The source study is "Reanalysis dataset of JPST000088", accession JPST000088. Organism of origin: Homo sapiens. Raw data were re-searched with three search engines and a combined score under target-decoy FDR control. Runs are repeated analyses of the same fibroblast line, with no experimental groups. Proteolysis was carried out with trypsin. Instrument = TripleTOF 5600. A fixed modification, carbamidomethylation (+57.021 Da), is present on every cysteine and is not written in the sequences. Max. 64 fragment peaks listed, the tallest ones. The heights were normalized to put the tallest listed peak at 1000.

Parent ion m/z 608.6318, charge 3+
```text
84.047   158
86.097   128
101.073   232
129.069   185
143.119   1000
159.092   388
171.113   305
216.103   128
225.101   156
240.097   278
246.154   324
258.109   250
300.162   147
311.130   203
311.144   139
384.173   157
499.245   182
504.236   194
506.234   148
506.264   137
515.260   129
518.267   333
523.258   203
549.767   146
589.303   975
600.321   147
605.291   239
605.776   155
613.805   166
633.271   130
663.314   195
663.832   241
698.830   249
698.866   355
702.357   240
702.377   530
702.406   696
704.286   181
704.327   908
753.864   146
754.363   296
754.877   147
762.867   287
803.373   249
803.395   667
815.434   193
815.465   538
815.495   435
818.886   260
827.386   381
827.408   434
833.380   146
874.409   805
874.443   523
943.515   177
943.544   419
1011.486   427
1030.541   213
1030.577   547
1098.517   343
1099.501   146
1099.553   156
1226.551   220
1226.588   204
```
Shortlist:
- GIEQAVQSHAVAEEEAR (secure, 99%)
Chemical formula: C75H122N24O29
Theoretical neutral mass: 1822.8810 Da
Error: -4.0 ppm
Intensity explained: 36%
Protein: MICOS complex subunit MIC60 (IMMT, Q16891)
Position in protein: 548-564
Organism: Homo sapiens
Precursor neutral mass: 1822.874 Da
Peak identities:
- immonium L/I, 86.10
- a2, 143.12
- b2, 171.11
- y2, 246.15
- b5, 499.25
- y4, 504.24
- y10 2+, 549.77
- y12 2+, 663.31
- y6, 704.33
- y14-H2O 2+, 753.86
- y14-NH3 2+, 754.36
- y14 2+, 762.87
- y7, 803.40
- y15-NH3 2+, 818.89
- y15 2+, 827.39
- y8, 874.44
- y9, 1011.49
- y10, 1098.52
- y11, 1226.59